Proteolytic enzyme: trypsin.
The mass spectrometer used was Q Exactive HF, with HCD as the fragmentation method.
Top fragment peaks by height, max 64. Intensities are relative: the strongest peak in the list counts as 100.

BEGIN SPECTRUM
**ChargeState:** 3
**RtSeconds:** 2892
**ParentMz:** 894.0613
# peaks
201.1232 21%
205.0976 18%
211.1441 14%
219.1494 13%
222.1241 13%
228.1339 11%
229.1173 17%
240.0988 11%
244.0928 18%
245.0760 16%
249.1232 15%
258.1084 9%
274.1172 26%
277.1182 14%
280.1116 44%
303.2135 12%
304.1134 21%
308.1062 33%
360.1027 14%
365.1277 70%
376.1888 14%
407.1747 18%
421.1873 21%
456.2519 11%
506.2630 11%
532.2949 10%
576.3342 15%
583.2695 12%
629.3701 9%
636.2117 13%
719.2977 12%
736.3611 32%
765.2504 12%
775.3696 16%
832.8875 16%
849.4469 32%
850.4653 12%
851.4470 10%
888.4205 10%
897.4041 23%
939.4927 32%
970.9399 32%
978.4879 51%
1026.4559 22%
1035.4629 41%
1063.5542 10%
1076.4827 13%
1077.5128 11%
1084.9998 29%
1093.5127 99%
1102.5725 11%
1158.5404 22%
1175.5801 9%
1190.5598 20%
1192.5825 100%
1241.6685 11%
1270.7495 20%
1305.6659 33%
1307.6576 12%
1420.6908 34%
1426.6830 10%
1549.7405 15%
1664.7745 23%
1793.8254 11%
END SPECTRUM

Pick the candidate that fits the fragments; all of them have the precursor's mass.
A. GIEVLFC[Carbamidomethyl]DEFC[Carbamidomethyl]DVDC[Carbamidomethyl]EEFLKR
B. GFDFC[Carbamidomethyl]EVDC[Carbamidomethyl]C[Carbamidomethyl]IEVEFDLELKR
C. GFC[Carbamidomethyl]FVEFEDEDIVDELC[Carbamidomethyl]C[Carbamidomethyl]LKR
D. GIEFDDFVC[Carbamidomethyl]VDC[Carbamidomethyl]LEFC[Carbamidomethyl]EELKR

The answer is C. The b and y ion matches total 1 for A, 2 for B, 21 for C and 1 for D.

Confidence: 99%
Assigned peaks:
VE-CO internal	201.1232
b2	205.0976
VE internal	229.1173
ED internal	245.0760
EF-CO internal	249.1232
EF internal	277.1182
FC[Carbamidomethyl]-CO internal	280.1116
y2	303.2135
FC[Carbamidomethyl] internal	308.1062
DED internal	360.1027
b3	365.1277
FVE internal	376.1888
C[Carbamidomethyl]FV internal	407.1747
y4	576.3342
y5	736.3611
y12 2+	775.3696
y13 2+	832.8875
y6	849.4469
y14 2+	897.4041
y15 2+	970.9399
y7	978.4879
y16-H2O 2+	1026.4559
y16 2+	1035.4629
y8-NH3	1076.4827
y17 2+	1084.9998
y8	1093.5127
y18 2+	1158.5404
y9	1192.5825
y10	1305.6659
y11	1420.6908
y12	1549.7405
y13	1664.7745
y14	1793.8254